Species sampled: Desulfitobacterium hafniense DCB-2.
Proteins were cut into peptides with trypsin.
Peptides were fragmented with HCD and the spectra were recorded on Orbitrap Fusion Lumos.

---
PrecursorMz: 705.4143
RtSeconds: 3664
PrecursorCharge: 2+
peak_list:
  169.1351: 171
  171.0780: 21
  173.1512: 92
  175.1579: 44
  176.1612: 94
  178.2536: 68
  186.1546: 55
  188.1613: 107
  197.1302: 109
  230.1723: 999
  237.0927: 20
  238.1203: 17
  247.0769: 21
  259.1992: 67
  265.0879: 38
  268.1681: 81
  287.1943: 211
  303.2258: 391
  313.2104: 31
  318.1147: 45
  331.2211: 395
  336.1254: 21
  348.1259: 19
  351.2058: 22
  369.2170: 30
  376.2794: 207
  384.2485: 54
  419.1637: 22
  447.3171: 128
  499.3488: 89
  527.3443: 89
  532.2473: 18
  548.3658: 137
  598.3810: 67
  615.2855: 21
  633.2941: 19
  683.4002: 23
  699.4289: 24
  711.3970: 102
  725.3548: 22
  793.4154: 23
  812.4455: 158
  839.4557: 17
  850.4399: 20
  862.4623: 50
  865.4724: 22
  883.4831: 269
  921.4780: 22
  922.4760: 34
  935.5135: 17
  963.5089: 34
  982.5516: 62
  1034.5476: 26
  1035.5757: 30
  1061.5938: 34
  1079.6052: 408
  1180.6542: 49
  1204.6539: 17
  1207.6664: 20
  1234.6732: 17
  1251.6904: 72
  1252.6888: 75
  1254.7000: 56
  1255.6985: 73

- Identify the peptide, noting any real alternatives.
  [TMT6plex]-TPVATM[Dioxidation]TAK[TMT6plex] (high, 90%)

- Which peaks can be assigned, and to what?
  376.2794: y(1)
447.3171: y(2)
548.3658: y(3)
711.3970: y(4)
812.4455: y(5)
883.4831: y(6)
982.5516: y(7)
1079.6052: y(8)
331.2211: b(1)
527.3443: b(3)
598.3810: b(4)
699.4289: b(5)
862.4623: b(6)
963.5089: b(7)
1034.5476: b(8)
865.4724: y(6)-H2O
1061.5938: y(8)-H2O
303.2258: a(1)
499.3488: a(3)
935.5135: a(7)
169.1351: PV-CO internal
197.1302: PV internal
237.0927: TM[Dioxidation]-CO internal
247.0769: TM[Dioxidation]-H2O internal
265.0879: TM[Dioxidation] internal
268.1681: PVA internal
318.1147: ATM[Dioxidation]-H2O internal
336.1254: ATM[Dioxidation] internal
369.2170: PVAT internal
532.2473: PVATM[Dioxidation] internal
633.2941: PVATM[Dioxidation]T internal
230.1723: intact tag